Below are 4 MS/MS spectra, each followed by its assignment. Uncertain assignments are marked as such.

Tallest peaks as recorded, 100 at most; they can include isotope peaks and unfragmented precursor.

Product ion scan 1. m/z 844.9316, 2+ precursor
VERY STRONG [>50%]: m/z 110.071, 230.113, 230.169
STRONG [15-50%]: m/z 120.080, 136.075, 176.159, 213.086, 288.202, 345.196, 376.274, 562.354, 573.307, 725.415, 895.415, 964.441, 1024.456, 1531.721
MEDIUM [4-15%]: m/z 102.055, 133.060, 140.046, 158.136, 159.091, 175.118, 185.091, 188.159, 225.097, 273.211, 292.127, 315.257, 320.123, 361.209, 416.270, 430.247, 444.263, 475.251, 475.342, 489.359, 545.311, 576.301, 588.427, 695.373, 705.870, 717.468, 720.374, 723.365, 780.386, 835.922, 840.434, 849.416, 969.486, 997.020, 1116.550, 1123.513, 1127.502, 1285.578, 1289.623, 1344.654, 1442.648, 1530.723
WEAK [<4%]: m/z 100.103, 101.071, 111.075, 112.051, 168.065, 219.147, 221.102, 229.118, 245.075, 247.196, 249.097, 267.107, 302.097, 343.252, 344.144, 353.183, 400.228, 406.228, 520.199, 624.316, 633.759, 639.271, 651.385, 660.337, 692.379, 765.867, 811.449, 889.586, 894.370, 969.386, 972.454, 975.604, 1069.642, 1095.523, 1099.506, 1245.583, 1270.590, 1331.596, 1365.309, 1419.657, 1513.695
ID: [TMT6plex]-DVEFEDYWK[TMT6plex]
Conf.: 99%
Precursor mass error: -0.8 ppm | Explained intensity: 44%
Fragment assignments: 102.055 immonium E; 120.080 immonium F; 136.075 immonium Y; 159.091 immonium W; 230.169 tag ion; 345.196 b(1); 376.274 y(1); 416.270 a(2); 444.263 b(2); 545.311 a(3); 562.354 y(2); 573.307 b(3); 692.379 a(4); 720.374 b(4); 725.415 y(3); 835.922 prec-H2O++; 840.434 y(4); 849.416 b(5); 964.441 b(6); 969.486 y(5); 1099.506 a(7); 1116.550 y(6); 1127.502 b(7); 1245.583 y(7); 1344.654 y(8)

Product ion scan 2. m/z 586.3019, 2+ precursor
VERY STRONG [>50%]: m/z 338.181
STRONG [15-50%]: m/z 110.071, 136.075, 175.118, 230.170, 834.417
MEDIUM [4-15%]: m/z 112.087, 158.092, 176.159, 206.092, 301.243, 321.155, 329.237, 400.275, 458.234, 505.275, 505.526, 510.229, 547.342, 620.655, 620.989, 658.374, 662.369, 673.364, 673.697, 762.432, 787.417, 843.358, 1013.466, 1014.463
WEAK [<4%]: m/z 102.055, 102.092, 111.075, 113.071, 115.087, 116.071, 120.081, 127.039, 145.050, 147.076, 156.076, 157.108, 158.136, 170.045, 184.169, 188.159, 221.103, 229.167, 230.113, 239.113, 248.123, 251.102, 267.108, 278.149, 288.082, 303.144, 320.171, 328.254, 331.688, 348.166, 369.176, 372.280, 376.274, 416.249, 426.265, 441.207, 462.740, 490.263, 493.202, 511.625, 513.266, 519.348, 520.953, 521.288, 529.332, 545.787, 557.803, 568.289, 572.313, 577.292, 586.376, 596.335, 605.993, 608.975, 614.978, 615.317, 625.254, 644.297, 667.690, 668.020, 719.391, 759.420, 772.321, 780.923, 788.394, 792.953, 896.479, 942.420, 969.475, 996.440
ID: [TMT6plex]-VAFDGDYR
Conf.: 99%
Precursor mass error: +1.7 ppm | Explained intensity: 61%
Fragment assignments: 112.087 immonium R-NH3; 120.081 immonium F; 136.075 immonium Y; 157.108 y(1)-H2O; 158.092 y(1)-NH3; 175.118 y(1); 230.170 tag ion; 288.082 internal-DGD; 301.243 a(1); 320.171 y(2)-H2O; 321.155 y(2)-NH3; 329.237 b(1); 338.181 y(2); 372.280 a(2); 400.275 b(2); 493.202 y(4)-NH3; 510.229 y(4); 519.348 a(3); 529.332 b(3)-H2O; 547.342 b(3); 577.292 prec-H2O++; 625.254 y(5); 662.369 b(4); 719.391 b(5); 772.321 y(6); 834.417 b(6); 843.358 y(7)

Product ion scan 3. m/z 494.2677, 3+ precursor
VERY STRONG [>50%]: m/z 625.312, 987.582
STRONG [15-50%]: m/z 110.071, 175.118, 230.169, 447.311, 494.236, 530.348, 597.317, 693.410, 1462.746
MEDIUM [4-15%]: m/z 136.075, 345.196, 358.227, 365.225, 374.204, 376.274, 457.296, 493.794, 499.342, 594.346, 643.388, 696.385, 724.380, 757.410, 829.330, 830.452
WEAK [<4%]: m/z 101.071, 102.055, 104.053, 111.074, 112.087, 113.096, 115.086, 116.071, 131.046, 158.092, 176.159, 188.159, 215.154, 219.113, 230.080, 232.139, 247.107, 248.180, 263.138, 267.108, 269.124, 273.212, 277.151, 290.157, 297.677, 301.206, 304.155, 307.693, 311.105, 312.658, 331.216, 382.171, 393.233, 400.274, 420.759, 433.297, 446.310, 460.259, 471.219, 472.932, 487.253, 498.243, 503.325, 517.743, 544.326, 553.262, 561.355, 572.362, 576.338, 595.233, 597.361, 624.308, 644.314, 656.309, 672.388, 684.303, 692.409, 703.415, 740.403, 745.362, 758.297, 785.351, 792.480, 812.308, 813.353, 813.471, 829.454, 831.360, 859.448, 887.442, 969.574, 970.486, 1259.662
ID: [TMT6plex]-EEHVYM[Oxidation]AK[TMT6plex]
Conf.: 95%
Precursor mass error: +1.0 ppm | Explained intensity: 48%
Fragment assignments: 102.055 immonium E; 104.053 immonium M; 110.071 immonium H; 111.074 immonium H M+1; 136.075 immonium Y; 230.169 tag ion; 297.677 y(3)++; 304.155 b(3)-H2O++; 331.216 a(1); 376.274 y(1); 447.311 y(2); 460.259 a(2); 472.932 prec-CH4SO+++; 517.743 b(6)++; 530.348 y(3)-CH4SO; 553.262 b(7)++; 576.338 y(3)-H2O; 594.346 y(3); 597.317 a(3); 625.312 b(3); 693.410 y(4)-CH4SO; 696.385 a(4); 724.380 b(4); 757.410 y(4); 792.480 y(5)-CH4SO; 859.448 a(5); 887.442 b(5); 970.486 b(6)-CH4SO

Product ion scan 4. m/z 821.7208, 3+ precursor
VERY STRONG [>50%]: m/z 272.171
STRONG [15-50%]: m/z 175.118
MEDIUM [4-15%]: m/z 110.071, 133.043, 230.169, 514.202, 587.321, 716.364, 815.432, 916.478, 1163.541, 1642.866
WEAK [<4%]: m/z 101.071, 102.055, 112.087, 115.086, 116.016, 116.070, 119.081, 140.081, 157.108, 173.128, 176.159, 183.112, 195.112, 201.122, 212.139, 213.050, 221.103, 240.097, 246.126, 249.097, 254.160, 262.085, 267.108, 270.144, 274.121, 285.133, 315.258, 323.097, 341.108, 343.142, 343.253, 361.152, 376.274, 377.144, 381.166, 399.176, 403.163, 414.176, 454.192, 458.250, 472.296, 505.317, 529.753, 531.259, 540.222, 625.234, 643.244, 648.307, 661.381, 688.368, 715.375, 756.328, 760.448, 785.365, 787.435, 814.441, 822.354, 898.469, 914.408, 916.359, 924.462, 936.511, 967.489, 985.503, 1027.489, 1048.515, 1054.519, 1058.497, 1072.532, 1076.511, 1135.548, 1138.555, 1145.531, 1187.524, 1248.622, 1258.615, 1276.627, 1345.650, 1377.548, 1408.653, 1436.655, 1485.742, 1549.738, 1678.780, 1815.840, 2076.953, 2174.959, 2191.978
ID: [TMT6plex]-LEDEVTC[Carbamidomethyl]SIC[Carbamidomethyl]IEHFNDPR
Conf.: 50%
Lower-ranked matches: [TMT6plex]-LEDEVTC[Carbamidomethyl]SLC[Carbamidomethyl]IEHFNDPR - 50%
The I/L forms fit the peaks equally well.
Fragment assignments (top candidate): 102.055 immonium E; 110.071 immonium H; 112.087 immonium R-NH3; 133.043 immonium C(cam); 157.108 y(1)-H2O; 173.128 internal-VT-CO; 175.118 y(1); 183.112 internal-VT-H2O; 201.122 internal-VT; 230.169 tag ion; 246.126 internal-IC[Carbamidomethyl]-CO; 249.097 internal-EH-H2O; 254.160 y(2)-H2O; 262.085 internal-TC[Carbamidomethyl]; 267.108 internal-EH; 272.171 y(2); 274.121 internal-IC[Carbamidomethyl]; 285.133 internal-HF; 315.258 a(1); 343.142 internal-VTC[Carbamidomethyl]-H2O; 343.253 b(1); 361.152 internal-VTC[Carbamidomethyl]; 377.144 internal-FND; 399.176 internal-HFN; 403.163 internal-C[Carbamidomethyl]IE; 414.176 internal-EHF; 472.296 b(2); 514.202 internal-HFND; 540.222 internal-C[Carbamidomethyl]IEH; 587.321 b(3); 648.307 y(5); 688.368 a(4); 716.364 b(4); 785.365 y(6); 787.435 a(5); 815.432 b(5); 898.469 b(6)-H2O; 914.408 y(7); 916.478 b(6); 1027.489 y(8); 1048.515 a(7); 1058.497 b(7)-H2O; 1076.511 b(7); 1135.548 a(8); 1145.531 b(8)-H2O; 1163.541 b(8); 1187.524 y(9); 1248.622 a(9); 1258.615 b(9)-H2O; 1276.627 b(9); 1408.653 a(10); 1436.655 b(10); 1549.738 b(11); 1678.780 b(12); 1815.840 b(13); 2076.953 b(15); 2174.959 b(16)-NH3; 2191.978 b(16)

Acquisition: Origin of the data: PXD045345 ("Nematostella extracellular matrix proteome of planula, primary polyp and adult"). Species of origin: Nematostella vectensis. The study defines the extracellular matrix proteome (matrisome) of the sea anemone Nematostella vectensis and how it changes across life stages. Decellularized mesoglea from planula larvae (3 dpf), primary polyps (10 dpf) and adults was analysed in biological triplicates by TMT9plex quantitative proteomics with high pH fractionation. Proteins were subjected to digestion with trypsin. The spectra were recorded on Q Exactive.